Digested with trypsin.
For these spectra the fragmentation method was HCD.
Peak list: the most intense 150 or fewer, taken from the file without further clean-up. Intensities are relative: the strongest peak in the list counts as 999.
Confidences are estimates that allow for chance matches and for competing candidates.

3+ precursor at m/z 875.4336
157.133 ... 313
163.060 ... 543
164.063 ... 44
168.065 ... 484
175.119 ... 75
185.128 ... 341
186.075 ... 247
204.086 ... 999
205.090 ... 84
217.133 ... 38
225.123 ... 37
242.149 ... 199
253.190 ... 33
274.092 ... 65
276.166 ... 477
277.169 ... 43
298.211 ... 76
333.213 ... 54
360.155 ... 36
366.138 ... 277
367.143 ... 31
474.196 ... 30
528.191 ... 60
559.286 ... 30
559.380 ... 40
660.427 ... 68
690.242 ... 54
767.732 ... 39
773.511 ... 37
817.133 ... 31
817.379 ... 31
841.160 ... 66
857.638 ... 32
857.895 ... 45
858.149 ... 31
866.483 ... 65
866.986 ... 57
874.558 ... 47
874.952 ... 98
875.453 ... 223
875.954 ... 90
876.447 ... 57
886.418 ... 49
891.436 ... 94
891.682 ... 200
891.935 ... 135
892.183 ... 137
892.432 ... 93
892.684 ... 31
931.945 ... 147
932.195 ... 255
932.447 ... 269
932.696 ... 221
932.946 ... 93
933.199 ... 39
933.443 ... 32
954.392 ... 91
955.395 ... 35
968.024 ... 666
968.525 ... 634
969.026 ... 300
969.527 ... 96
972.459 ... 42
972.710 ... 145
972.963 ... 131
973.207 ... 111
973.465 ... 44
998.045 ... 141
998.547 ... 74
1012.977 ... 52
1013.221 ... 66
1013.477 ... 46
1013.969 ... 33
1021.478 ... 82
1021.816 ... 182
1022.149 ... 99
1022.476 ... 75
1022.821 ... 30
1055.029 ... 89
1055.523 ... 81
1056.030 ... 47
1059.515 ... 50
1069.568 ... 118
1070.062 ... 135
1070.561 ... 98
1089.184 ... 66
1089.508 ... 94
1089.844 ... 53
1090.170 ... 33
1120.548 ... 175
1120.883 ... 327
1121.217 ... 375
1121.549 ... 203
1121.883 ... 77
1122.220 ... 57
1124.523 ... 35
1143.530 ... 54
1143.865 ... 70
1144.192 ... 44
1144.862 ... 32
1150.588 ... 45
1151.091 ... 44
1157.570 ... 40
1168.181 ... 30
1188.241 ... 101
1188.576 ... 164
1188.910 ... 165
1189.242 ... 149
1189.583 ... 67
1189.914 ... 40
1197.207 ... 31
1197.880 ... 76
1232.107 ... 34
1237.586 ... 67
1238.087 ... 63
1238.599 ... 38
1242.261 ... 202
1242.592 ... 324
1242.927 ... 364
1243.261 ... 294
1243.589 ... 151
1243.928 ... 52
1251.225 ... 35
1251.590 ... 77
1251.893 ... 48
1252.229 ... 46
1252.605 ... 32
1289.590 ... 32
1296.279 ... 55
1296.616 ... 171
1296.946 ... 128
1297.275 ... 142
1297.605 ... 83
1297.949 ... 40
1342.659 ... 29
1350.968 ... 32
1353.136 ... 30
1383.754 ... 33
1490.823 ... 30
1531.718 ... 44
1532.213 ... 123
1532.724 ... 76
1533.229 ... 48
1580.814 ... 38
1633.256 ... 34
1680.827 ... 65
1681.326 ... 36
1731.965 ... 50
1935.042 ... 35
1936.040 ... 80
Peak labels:
- 333.213: y3
- 559.380: y5
- 660.427: y6
- 773.511: y7
- 1490.823: y14
- 242.149: b2
- 225.123: b2-NH3
- 168.065: oxonium HexNAc-2H2O
- 186.075: oxonium HexNAc-H2O
- 204.086: oxonium HexNAc
- 366.138: oxonium HexHexNAc
- 528.191: oxonium Hex2HexNAc
- 866.483: Y0(2+)
- 968.024: Y1(2+)
- 1069.568: Y2(2+)
- 1150.588: Y3(2+)
- 1731.965: Y0
- 1935.042: Y1
- 205.090: oxonium HexNAc isotope
- 367.143: oxonium HexHexNAc isotope
- 866.986: Y0(2+) isotope
- 968.525: Y1(2+) isotope
- 969.026: Y1(2+) 2nd isotope
- 969.527: Y1(2+) 3rd isotope
- 1070.062: Y2(2+) isotope
- 1070.561: Y2(2+) 2nd isotope
- 1151.091: Y3(2+) isotope
Proposed sequence: LQLSNGNMTLTLLSVK, glycosylated (about 892 Da of glycan, composition uncertain) (0.90)
Precursor neutral mass: 2623.279 Da